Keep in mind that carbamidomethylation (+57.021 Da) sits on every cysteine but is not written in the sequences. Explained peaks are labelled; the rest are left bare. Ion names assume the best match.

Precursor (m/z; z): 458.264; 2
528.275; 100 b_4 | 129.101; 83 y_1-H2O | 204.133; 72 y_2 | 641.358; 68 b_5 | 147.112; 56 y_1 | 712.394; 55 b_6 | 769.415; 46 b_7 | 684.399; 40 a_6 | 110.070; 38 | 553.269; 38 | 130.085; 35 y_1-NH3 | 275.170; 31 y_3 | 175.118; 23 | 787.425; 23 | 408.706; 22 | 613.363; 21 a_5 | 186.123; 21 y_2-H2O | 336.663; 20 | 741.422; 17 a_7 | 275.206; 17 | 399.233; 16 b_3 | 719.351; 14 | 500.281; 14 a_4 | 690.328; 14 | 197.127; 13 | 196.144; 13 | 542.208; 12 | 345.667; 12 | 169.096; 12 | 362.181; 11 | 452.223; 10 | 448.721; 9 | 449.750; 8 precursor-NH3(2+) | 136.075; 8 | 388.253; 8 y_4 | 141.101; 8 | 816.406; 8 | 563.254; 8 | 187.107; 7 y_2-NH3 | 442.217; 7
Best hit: RIEEIAGK
Confidence: high, 99%
Theoretical neutral mass: 914.5185 Da
Share of listed intensity explained: 67%
Cleavages seen: 5 of 7
Protein match: Replicative DNA helicase (Fjoh_0041, A5FNY6)
Organism: Flavobacterium johnsoniae

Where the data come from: The sample was obtained from Flavobacterium johnsoniae UW101. The sample: strain: UW101; material: soluble fraction; extract: SDS-PAGE gel bands, trypsin digest. The protease here was trypsin. Analysis was carried out on Orbitrap Fusion Lumos.